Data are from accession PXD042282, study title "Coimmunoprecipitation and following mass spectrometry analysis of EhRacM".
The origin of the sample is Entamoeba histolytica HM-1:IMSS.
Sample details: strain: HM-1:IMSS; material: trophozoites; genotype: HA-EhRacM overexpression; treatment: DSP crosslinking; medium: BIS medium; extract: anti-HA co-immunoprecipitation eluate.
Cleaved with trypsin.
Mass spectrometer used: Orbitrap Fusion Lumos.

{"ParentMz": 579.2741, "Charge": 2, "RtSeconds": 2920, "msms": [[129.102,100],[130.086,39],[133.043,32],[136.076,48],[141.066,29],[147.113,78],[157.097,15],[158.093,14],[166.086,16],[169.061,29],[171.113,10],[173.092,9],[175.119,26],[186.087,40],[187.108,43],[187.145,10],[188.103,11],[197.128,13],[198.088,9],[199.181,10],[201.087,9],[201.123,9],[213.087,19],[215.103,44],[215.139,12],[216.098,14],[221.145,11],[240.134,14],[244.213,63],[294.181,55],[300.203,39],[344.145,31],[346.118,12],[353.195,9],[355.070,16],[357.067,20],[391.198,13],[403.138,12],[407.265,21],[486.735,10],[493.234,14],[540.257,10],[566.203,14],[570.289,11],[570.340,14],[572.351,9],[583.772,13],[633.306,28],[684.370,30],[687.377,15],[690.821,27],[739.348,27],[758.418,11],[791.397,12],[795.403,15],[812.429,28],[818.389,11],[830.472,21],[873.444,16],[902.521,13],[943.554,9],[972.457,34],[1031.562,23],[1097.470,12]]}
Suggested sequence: ANC(cam)QNYLFK - 0.99
Mods: carbamidomethylation on C3
Formula: C51H76N14O15S
Theoretical neutral mass: 1156.5335 Da
Mass error: +0.1 ppm
Protein match: HEAT repeat domain containing protein (EHI_124870, C4M981)
Organism: Entamoeba histolytica
Order taken from the database: A1-N2, N5-Y6
Interpreted peaks:
y1-H2O: 129.102
y1-NH3: 130.086
immonium C(cam): 133.043
immonium Y: 136.076
y1: 147.113
a2: 158.093
b2-NH3: 169.061
b2: 186.087
y2: 294.181
b3: 346.118
internal NYL: 391.198
internal NC(cam)Q: 403.138
y3: 407.265
y7(2+): 486.735
internal C(cam)QNY: 566.203
y5: 684.370
y6-NH3: 795.403
y6: 812.429
y7: 972.457